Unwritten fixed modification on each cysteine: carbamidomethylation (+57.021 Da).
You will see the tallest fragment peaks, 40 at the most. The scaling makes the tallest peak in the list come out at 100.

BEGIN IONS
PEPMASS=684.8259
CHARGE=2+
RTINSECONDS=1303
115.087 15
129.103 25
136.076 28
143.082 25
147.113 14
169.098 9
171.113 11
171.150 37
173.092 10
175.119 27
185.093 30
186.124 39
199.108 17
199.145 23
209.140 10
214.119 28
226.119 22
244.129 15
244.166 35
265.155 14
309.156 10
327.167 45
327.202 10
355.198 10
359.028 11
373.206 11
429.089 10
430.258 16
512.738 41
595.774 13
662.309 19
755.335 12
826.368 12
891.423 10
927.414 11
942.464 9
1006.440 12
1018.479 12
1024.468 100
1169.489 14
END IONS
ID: AATTPTATYNSDR
Assignment confidence: very high
Lower-ranked matches: -
Modifications: none
Elemental formula: C56H89N17O23
Precursor error: +4.0 ppm
Species: Mus musculus
Matched peaks: 175.119: y1, 755.335: y6, 826.368: y7, 927.414: y8, 1024.468: y9, 512.738: y9++, 143.082: b2, 244.129: b3, 226.119: b3-H2O, 327.167: b4-H2O, 115.087: a2, 171.113: int TP-CO, 173.092: int AT, 199.108: int TP, 136.076: imm. Y

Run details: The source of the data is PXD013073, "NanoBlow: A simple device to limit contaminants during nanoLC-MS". Origin (species): Mus musculus. Proteins were cut into peptides with trypsin. Fragment spectra were generated by HCD and measured on Q Exactive.